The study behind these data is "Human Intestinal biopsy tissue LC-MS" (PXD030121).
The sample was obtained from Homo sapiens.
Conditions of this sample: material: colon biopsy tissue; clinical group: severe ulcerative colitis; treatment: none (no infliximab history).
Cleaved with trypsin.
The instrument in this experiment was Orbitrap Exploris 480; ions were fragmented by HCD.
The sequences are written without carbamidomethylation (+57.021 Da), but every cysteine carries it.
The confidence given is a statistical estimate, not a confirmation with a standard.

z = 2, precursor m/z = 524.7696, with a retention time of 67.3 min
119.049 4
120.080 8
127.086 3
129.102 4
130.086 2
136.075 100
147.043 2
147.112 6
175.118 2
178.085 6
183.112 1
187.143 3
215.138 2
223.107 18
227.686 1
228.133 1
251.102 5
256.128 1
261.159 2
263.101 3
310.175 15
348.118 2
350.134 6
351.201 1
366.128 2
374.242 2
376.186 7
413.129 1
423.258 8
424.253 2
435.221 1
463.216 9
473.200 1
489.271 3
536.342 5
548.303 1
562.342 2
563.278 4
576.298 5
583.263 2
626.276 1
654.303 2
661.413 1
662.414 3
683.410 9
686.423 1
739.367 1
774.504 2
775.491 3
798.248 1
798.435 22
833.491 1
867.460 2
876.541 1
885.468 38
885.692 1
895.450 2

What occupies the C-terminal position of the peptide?
Lysine (K).

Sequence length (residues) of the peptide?
Number of residues: 8.

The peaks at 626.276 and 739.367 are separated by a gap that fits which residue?
The interval measures 113.091 and matches leucine or isoleucine (L/I), residue mass 113.084.

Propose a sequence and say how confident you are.
1) YSDFLLYK | 99%

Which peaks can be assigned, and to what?
147.112  y1
310.175  y2
423.258  y3
536.342  y4
683.410  y5
798.435  y6
885.468  y7
251.102  b2
366.128  b3
626.276  b5
739.367  b6
129.102  y1-H2O
130.086  y1-NH3
867.460  y7-H2O
348.118  b3-H2O
223.107  a2
261.159  internal FL
263.101  internal DF
350.134  internal SDF
374.242  internal FLL
376.186  internal DFL
463.216  internal SDFL
489.271  internal DFLL
120.080  immonium F
136.075  immonium Y

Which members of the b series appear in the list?
b2, b3, b5 and b6.

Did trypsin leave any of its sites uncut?
No, none.